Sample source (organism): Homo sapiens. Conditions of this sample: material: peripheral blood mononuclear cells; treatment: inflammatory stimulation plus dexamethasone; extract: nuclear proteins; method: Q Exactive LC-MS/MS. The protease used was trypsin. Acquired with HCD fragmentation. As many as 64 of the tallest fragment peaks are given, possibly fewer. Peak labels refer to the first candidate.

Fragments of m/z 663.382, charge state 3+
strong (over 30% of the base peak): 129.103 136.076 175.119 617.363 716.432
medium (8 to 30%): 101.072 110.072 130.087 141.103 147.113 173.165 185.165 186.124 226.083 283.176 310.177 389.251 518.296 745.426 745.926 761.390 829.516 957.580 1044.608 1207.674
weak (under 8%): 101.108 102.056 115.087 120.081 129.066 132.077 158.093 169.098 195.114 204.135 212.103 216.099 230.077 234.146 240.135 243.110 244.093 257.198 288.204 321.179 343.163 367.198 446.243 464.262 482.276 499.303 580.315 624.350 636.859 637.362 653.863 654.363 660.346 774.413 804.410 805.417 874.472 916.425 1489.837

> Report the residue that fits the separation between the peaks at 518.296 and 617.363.
Measured gap 99.067 versus residue mass 99.068: a match to valine (V).

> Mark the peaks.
{"Imm-Q": 101.072, "a1": 101.108, "Imm-E": 102.056, "b2^2": 129.103, "Imm-Y": 136.076, "y1-NH3": 158.093, "y1": 175.119, "b3^2": 186.124, "int. SQ": 216.099, "int. NQ": 243.110, "b2": 257.198, "int. PGK": 283.176, "y2": 288.204, "y3": 389.251, "int. PGKY": 446.243, "b8-NH3^2": 464.262, "b4-NH3": 482.276, "b4": 499.303, "y4": 518.296, "b10^2": 580.315, "y5": 617.363, "b11^2": 636.859, "b11^2 13C": 637.362, "y6": 716.432, "y13^2": 745.426, "y13^2 13C": 745.926, "y7": 829.516, "y8": 957.580, "y9": 1044.608, "y10": 1207.674, "y13": 1489.837}

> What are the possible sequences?
KKNQPGKYSQLVVETIR
How sure: 0.99